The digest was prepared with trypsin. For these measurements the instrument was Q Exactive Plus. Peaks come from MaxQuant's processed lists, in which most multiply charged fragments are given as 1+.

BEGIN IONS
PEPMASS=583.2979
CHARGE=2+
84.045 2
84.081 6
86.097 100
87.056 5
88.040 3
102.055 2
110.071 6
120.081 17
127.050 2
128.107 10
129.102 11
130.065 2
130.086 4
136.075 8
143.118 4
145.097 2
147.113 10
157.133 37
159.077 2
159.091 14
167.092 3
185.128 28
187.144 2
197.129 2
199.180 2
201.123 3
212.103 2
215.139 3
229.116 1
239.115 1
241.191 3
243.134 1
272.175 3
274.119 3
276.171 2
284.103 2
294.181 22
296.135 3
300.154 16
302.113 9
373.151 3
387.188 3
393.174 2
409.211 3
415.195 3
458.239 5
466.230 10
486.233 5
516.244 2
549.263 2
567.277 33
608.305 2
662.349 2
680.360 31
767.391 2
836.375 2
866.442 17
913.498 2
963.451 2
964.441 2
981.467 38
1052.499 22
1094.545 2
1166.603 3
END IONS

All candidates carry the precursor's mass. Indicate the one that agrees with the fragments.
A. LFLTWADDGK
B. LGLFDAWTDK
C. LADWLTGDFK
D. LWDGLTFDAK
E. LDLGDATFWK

Option C, LADWLTGDFK.

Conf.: 0.99
Matched peaks: 84.081 = immonium K-NH3 | 86.097 = immonium L/I | 88.040 = immonium D | 120.081 = immonium F | 129.102 = y1-H2O | 130.086 = y1-NH3 | 147.113 = y1 | 157.133 = a2 | 159.077 = int. TG | 159.091 = immonium W | 185.128 = b2 | 187.144 = int. LT-CO | 197.129 = int. LT-H2O | 215.139 = int. LT | 274.119 = int. DW-CO | 276.171 = y2-H2O | 294.181 = y2 | 300.154 = b3 | 302.113 = int. DW | 373.151 = int. ADW | 387.188 = int. LTGD | 409.211 = y3 | 415.195 = int. DWL | 458.239 = a4 | 466.230 = y4 | 486.233 = b4 | 516.244 = int. DWLT | 549.263 = y5-H2O | 567.277 = y5 | 662.349 = y6-H2O | 680.360 = y6 | 866.442 = y7 | 963.451 = y8-H2O | 964.441 = y8-NH3 | 981.467 = y8 | 1052.499 = y9